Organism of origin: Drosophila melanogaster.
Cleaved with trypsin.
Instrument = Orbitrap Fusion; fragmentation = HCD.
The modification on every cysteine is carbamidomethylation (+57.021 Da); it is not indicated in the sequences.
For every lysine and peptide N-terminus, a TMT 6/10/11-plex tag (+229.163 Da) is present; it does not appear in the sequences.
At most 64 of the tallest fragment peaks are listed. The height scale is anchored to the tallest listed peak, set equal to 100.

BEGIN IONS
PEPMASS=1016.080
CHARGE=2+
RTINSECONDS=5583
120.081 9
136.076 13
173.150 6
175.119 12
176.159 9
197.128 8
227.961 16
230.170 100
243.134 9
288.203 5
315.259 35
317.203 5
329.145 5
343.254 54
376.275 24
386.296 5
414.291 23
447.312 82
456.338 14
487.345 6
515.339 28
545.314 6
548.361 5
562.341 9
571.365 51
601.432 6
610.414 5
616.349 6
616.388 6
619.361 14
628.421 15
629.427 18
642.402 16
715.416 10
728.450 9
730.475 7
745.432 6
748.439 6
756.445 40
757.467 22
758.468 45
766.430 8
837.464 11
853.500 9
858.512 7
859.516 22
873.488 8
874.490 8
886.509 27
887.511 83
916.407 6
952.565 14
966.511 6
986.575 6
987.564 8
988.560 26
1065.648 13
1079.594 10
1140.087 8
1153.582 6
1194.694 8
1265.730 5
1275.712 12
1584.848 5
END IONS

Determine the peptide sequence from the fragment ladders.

Neutral precursor mass: 2030.145 Da, from m/z 1016.080 at charge 2+.

y series from the C-terminal end, starting value H2O + H+ (19.018):
y1 376.275: +357.257 = K(+229.16)
y2 447.312: +71.037 = A
y3 562.341: +115.029 = tentatively D
y4 619.361: +57.020 = G
y5 766.430: +147.069 = F
y6 837.464: +71.034 = A
y7 966.511: +129.047 = E
y8 1079.594: +113.083 = L/I
y10 1275.712: +196.118 = maybe P + V; order not shown
Going from the last y ion to the whole peptide (MH+): 755.44 = residues not identified by this step

b series, N-terminal residue first, counted from a proton (1.007):
b1 343.254: +342.247 = L/I with the terminal +229.16
b2 456.338: +113.084 = L/I
b3 571.365: +115.027 = D
b4 642.402: +71.037 = A
b5 756.445: +114.043 = N
b6 853.500: +97.055 = P
b7 952.565: +99.065 = V
b8 1065.648: +113.083 = L/I
b9 1194.694: +129.046 = E
b10 1265.730: +71.036 = A
b? 1584.848: +319.118 = residues not identified by this step
MH+ less water exceeds the last b ion by 428.29, corresponding to maybe A + K(+229.16); order not shown

These steps get as far as LLDANPVLEAFG<gap 115.029>AK, leaving the gaps open. L is written for L/I.

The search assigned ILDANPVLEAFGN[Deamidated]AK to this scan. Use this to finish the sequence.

The gap of 115.029 is N[Deamidated], calculated 115.027.
Total: 2030.145 Da calculated, 2030.145 Da from the precursor.

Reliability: near certain
Assigned peaks: 120.081 [imm(F)], 197.128 [int PV], 230.170 [tag ion], 243.134 [int LE], 315.259 [a1], 343.254 [b1], 376.275 [y1], 447.312 [y2], 456.338 [b2], 545.314 [y3-NH3], 562.341 [y3], 571.365 [b3], 619.361 [y4], 642.402 [b4], 728.450 [a5], 756.445 [b5], 766.430 [y5], 837.464 [y6], 853.500 [b6], 952.565 [b7], 966.511 [y7], 1065.648 [b8], 1079.594 [y8], 1194.694 [b9], 1265.730 [b10], 1275.712 [y10], 1584.848 [b13]